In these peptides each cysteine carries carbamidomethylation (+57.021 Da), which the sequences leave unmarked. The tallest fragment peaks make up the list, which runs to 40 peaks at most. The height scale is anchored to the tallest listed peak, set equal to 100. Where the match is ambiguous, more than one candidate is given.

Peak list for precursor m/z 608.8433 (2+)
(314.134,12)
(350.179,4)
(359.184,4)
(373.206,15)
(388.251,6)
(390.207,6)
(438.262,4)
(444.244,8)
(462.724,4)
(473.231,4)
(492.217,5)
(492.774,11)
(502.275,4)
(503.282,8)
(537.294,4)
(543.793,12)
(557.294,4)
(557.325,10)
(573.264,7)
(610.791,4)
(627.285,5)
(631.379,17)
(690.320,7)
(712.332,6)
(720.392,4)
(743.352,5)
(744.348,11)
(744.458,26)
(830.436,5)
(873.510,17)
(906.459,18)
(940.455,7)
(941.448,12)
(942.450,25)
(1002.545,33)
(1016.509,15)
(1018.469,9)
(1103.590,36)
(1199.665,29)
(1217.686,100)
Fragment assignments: {"y3 +QLK": 388.251, "y4 +D": 503.282, "y5 +K": 631.379, "y6 +L": 744.458, "y7 +E": 873.510, "y8 +E": 1002.545, "y9 +T": 1103.590, "b4": 473.231, "y8-H2O^2": 492.774, "y9-NH3^2": 543.793, "b8-NH3": 940.455}
Putative IDs:
1) LTEELKDQLK (0.99)
Chemical formula: C53H93N13O19
Theoretical neutral mass: 1215.6711 Da
Explained intensity: 34%
Bonds covered: 7 of 9
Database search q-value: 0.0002
Neutral mass: 1215.672 Da
Order taken from the database: Q8-K10

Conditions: The sample was taken from Homo sapiens. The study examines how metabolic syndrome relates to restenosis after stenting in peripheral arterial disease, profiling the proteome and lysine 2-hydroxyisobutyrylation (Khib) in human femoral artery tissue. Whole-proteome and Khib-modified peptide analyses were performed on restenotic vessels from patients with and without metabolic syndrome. Cleavage enzyme: trypsin. The peptides were measured on timsTOF Pro. Multiply charged fragments may be listed at their singly charged m/z, since the data were charge-deconvoluted.